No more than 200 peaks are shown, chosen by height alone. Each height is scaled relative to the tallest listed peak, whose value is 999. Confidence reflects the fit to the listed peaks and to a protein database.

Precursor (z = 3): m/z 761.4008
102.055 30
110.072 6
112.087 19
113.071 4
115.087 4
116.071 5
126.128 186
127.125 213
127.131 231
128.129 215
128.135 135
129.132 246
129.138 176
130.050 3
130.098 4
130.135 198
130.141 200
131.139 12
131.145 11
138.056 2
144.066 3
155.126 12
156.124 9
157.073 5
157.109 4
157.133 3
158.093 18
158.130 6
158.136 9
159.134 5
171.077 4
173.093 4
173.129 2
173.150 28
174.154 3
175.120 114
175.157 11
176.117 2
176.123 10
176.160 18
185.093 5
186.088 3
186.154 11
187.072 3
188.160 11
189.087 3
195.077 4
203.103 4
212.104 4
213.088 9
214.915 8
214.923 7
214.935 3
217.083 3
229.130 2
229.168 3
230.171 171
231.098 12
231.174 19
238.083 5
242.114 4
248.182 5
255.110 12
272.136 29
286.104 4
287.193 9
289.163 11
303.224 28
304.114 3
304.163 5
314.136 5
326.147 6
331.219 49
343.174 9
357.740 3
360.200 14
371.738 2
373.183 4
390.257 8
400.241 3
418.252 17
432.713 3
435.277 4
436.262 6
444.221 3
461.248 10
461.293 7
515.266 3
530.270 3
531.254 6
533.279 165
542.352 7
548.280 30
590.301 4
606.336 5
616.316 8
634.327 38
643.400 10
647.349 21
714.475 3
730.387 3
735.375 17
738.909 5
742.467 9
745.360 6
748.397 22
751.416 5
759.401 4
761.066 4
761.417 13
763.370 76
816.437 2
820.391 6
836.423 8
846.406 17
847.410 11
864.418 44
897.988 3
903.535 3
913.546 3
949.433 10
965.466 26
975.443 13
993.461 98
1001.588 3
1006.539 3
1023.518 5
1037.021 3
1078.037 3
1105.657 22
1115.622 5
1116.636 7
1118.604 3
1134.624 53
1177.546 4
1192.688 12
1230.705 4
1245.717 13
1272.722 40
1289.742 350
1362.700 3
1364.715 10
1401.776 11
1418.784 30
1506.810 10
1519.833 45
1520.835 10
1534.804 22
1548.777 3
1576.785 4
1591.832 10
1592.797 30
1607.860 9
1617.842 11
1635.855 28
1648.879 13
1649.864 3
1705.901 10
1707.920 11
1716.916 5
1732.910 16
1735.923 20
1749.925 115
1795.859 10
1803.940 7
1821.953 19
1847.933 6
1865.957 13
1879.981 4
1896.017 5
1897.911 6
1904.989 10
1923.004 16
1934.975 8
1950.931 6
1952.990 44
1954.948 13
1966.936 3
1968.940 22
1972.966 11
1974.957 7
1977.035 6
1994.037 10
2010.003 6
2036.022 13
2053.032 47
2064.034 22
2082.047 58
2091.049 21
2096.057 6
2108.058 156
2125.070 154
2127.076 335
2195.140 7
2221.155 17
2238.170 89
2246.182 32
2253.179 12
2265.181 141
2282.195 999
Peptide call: (tmt)-TSDTETEPSK(tmt)TVSTANR
Confidence: 99%
Molecular formula: C88[13C]8H162N24[15N]2O37
Calculated mass: 2281.1803 Da
Precursor error: +0.1 ppm
Intensity explained: 73%
Protein's organism: Homo sapiens
Neutral mass: 2281.181 Da
Order not shown by the fragments: none
Matched peaks: {"102.06": "imm(E)", "112.09": "imm(R-NH3)", "126.13": "reporter", "127.13": "reporter", "127.13": "reporter", "128.13": "reporter", "128.14": "reporter", "129.13": "reporter", "129.14": "reporter", "130.14": "reporter", "130.14": "reporter", "131.14": "reporter", "131.15": "reporter", "157.11": "y1-H2O", "158.09": "y1-NH3", "171.08": "internal ST-H2O", "173.09": "internal TA", "175.12": "y1", "176.12": "y1 isotope", "185.09": "internal PS", "186.09": "internal AN", "189.09": "internal ST", "203.10": "internal TE-CO", "213.09": "internal TE-H2O", "217.08": "internal DT", "230.17": "intact tag", "231.10": "internal TE", "231.17": "intact tag isotope", "272.14": "y2-NH3", "286.10": "internal SDT-H2O", "289.16": "y2", "303.22": "a1", "304.11": "internal SDT", "314.14": "internal EPS", "331.22": "b1", "343.17": "y3-NH3", "360.20": "y3", "390.26": "a2", "400.24": "b2-H2O", "418.25": "b2", "444.22": "y4-NH3", "461.25": "y4", "515.27": "b3-H2O", "530.27": "y5-H2O", "531.25": "y5-NH3", "533.28": "b3", "542.35": "internal PSK(tmt)", "548.28": "y5", "606.34": "a4", "616.32": "b4-H2O", "634.33": "b4", "643.40": "internal PSK(tmt)T", "647.35": "y6", "730.39": "y7-H2O", "735.38": "a5", "742.47": "internal PSK(tmt)TV", "745.36": "b5-H2O", "748.40": "y7", "751.42": "y12-H2O^2", "763.37": "b5", "836.42": "a6", "846.41": "b6-H2O", "847.41": "b6-H2O isotope", "864.42": "b6", "965.47": "a7", "975.44": "b7-H2O", "993.46": "b7", "1105.66": "y8", "1177.55": "b9", "1192.69": "y9", "1272.72": "y10-NH3", "1289.74": "y10", "1418.78": "y11", "1506.81": "a10", "1519.83": "y12", "1520.84": "y12 isotope", "1534.80": "b10", "1607.86": "a11", "1617.84": "b11-H2O", "1635.86": "b11", "1648.88": "y13", "1716.92": "b12-H2O", "1732.91": "y14-NH3", "1749.93": "y14", "1803.94": "b13-H2O", "1821.95": "b13", "1847.93": "y15-NH3", "1904.99": "b14-H2O", "1923.00": "b14", "1994.04": "b15", "2091.05": "b16-NH3", "2282.20": "precursor"}

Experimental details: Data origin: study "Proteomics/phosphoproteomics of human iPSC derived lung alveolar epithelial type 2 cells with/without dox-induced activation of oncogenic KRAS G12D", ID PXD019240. Taxon: Homo sapiens. Human iPSC-derived alveolar epithelial type 2 cells (iAEC2s) engineered with a doxycycline-inducible oncogenic KRAS G12D cassette were used to model the earliest events of lung adenocarcinoma initiation. Dox-exposed and vehicle-exposed cells were compared by TMT-labelled deep proteomics and phosphoproteomics; all eight samples were pooled in one TMT set, so every run holds both conditions. Experimental condition: strain: iPSC line with NKX2-1 GFP and SFTPC tdTomato reporters; material: iPSC-derived alveolar epithelial type 2 cells; genotype: doxycycline-inducible KRAS G12D in AAVS1; extract: whole proteome; tmt mix: doxycycline vs vehicle. The digesting enzyme was trypsin. Measurements were performed with Q Exactive HF-X as the instrument. Note that fragments of known charge are reported as if singly charged.